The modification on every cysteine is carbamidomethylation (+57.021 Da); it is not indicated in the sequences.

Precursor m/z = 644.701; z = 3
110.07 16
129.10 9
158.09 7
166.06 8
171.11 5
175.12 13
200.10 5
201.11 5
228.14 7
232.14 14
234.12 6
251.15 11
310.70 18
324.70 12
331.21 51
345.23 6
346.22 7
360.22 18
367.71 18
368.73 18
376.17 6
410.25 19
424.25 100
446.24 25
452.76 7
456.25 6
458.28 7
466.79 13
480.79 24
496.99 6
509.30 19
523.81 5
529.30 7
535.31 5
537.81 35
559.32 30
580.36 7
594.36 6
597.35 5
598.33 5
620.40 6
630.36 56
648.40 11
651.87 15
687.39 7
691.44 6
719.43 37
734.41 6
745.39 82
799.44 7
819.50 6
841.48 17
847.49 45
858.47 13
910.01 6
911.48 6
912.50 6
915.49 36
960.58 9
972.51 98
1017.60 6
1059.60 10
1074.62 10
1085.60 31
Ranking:
- IHRQLAQLGGLDALDVGR (firm)
PTMs: none
Formula: C83H142N28O25
Monoisotopic mass: 1931.0701 Da
Bond coverage: 16 of 17
Stretches of unproven order: R3-Q4
Labelled peaks:
- 175.12: y1
- 232.14: y2
- 331.21: y3
- 446.24: y4
- 559.32: y5
- 630.36: y6
- 745.39: y7
- 858.47: y8
- 915.49: y9
- 972.51: y10
- 1085.60: y11
- 841.48: y16^2+
- 910.01: y17^2+
- 251.15: b2
- 535.31: b4
- 648.40: b5
- 324.70: b5^2+
- 719.43: b6
- 360.22: b6^2+
- 847.49: b7
- 424.25: b7^2+
- 960.58: b8
- 480.79: b8^2+
- 1017.60: b9
- 509.30: b9^2+
- 1074.62: b10
- 537.81: b10^2+
- 594.36: b11^2+
- 651.87: b12^2+
- 687.39: b13^2+
- 158.09: y1-NH3
- 598.33: y12-H2O^2+
- 529.30: b10-NH3^2+
- 620.40: a5
- 691.44: a6
- 819.50: a7
- 171.11: int(LG)
- 200.10: int(AQ)
- 228.14: int(LGG)
- 110.07: imm. H

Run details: The sample originates from Homo sapiens. Protein cleavage by trypsin. MS/MS fragmentation: HCD.